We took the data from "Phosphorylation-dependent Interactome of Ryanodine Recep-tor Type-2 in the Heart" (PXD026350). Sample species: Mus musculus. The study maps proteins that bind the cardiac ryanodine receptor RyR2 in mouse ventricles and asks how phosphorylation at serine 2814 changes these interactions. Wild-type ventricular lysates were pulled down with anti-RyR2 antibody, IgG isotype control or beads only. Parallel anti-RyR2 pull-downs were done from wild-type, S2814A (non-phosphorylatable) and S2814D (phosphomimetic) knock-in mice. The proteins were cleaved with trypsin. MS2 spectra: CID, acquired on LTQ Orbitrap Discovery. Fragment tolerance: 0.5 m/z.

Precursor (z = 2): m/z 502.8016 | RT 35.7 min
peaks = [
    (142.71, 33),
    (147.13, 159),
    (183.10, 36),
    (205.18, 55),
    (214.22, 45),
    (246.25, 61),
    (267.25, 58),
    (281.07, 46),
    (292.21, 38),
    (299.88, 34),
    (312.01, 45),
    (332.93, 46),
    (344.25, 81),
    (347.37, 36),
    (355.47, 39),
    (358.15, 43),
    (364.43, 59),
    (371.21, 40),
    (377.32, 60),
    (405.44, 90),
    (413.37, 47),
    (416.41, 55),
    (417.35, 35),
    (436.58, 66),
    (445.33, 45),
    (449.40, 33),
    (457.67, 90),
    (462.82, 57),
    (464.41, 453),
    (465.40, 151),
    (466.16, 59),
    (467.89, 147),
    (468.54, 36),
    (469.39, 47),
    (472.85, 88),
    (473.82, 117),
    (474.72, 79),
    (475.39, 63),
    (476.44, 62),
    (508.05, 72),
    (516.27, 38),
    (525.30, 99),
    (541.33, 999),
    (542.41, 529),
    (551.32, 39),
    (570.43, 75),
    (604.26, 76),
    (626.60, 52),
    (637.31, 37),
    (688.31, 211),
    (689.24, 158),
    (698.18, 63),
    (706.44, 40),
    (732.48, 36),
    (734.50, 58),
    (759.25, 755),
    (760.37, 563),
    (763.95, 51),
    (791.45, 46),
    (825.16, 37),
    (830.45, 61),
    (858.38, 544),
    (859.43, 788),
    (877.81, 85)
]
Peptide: (cam)-RVIDFAVK [about even, 60%] or RVID(cam)FAVK [less likely, 15%]
The doubt is over which residue is modified.
Labelled peaks under the best match: b4 = 541.33; b6 = 759.25; b7 = 858.38; y4 = 464.41; b5 = 688.31; y1 = 147.13; y4 M+1 = 465.40; y2 = 246.25; y7 = 791.45; b1 = 214.22